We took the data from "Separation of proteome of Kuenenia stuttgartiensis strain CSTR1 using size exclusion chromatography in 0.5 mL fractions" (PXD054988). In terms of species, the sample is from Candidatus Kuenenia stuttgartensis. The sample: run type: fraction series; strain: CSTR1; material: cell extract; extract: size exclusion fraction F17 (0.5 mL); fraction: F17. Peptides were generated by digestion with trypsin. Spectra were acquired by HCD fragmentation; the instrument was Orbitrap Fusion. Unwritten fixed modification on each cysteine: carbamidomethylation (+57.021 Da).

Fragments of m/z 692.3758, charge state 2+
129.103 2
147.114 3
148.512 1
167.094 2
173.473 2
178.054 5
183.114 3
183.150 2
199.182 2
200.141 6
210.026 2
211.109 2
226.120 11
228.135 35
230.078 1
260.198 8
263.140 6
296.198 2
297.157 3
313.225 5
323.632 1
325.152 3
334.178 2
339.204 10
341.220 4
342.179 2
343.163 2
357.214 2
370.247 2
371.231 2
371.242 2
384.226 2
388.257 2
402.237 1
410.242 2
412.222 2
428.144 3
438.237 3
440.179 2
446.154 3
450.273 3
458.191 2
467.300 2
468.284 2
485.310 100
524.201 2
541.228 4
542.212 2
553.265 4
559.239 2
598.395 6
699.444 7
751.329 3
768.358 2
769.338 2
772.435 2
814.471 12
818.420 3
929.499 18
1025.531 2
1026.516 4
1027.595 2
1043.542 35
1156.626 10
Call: GGILNDDTIPQLK
ID confidence: 99%
Mods: none | Molecular formula: C60H102N16O21 | Precursor mass error: -2.5 ppm | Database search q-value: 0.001 | Protein: Leucine dehydrogenase (leuDH, Q1PXL6) | Position in protein: 236-248 | Species: Kuenenia stuttgartiensis
Ion assignments:
* 147.114 = y1
* 260.198 = y2
* 388.257 = y3
* 485.310 = y4
* 598.395 = y5
* 699.444 = y6
* 814.471 = y7
* 929.499 = y8
* 1043.542 = y9
* 1156.626 = y10
* 228.135 = b3
* 341.220 = b4
* 129.103 = y1-H2O
* 370.247 = y3-H2O
* 371.231 = y3-NH3
* 467.300 = y4-H2O
* 468.284 = y4-NH3
* 1025.531 = y9-H2O
* 1026.516 = y9-NH3
* 438.237 = b5-NH3
* 553.265 = b6-NH3
* 768.358 = b8-H2O
* 769.338 = b8-NH3
* 200.141 = a3
* 313.225 = a4
* 226.120 = internal PQ
* 230.078 = internal ND
* 339.204 = internal IPQ
* 343.163 = internal LND
* 446.154 = internal NDDT
* 458.191 = internal LNDD